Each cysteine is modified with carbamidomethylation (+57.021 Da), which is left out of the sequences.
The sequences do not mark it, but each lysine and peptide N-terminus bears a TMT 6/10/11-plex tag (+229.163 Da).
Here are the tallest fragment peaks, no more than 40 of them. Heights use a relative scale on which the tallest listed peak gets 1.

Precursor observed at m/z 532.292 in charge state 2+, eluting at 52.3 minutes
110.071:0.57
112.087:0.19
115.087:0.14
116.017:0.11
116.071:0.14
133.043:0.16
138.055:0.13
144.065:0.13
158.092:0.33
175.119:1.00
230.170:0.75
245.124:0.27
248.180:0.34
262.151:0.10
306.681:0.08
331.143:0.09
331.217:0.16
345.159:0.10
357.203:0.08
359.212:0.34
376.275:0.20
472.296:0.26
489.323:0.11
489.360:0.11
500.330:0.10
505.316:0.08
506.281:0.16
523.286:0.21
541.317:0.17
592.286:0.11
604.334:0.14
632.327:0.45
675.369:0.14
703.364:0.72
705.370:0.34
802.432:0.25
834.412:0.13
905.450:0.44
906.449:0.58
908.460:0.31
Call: EICAVSR
ID confidence: very high, 99%
Mods: only the fixed ones
Formula: C41[13C]4H79N12[15N]O14S
Intensity explained: 60%
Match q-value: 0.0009
Species: Mus musculus
Identified fragments:
110.071:0.57 (unknown)
112.087:0.19 (immonium R-NH3)
115.087:0.14 (unknown)
116.017:0.11 (unknown)
116.071:0.14 (unknown)
133.043:0.16 (immonium C(cam))
138.055:0.13 (unknown)
144.065:0.13 (unknown)
158.092:0.33 (y(1)-NH3)
175.119:1.00 (y(1))
230.170:0.75 (tag ion)
245.124:0.27 (y(2)-NH3)
248.180:0.34 (unknown)
262.151:0.10 (y(2))
306.681:0.08 (unknown)
331.143:0.09 (CAV internal)
331.217:0.16 (a(1))
345.159:0.10 (ICA internal)
357.203:0.08 (unknown)
359.212:0.34 (b(1))
376.275:0.20 (unknown)
472.296:0.26 (b(2))
489.323:0.11 (unknown)
489.360:0.11 (unknown)
500.330:0.10 (unknown)
505.316:0.08 (unknown)
506.281:0.16 (unknown)
523.286:0.21 (parent-H2O 2+)
541.317:0.17 (unknown)
592.286:0.11 (y(5))
604.334:0.14 (a(3))
632.327:0.45 (b(3))
675.369:0.14 (a(4))
703.364:0.72 (b(4))
705.370:0.34 (y(6))
802.432:0.25 (b(5))
834.412:0.13 (unknown)
905.450:0.44 (unknown)
906.449:0.58 (unknown)
908.460:0.31 (unknown)

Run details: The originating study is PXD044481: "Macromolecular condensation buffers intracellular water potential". The material is from Mus musculus. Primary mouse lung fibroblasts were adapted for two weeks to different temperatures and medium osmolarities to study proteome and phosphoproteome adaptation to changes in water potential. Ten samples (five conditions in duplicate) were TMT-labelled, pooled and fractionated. Lysis in urea, Lys-C/trypsin digestion, TMT10plex labelling, pooled, basic pH reverse-phase fractionation into 18 fractions, nanoLC-MS/MS on Q Exactive Plus, data-dependent acquisition. Recorded for this sample: material: primary lung fibroblasts; tmt channels: control, hypoosmotic, hyperosmotic, low temperature, high temperature (duplicates) mixed in one run. The proteins were cleaved with trypsin. Fragmentation by HCD.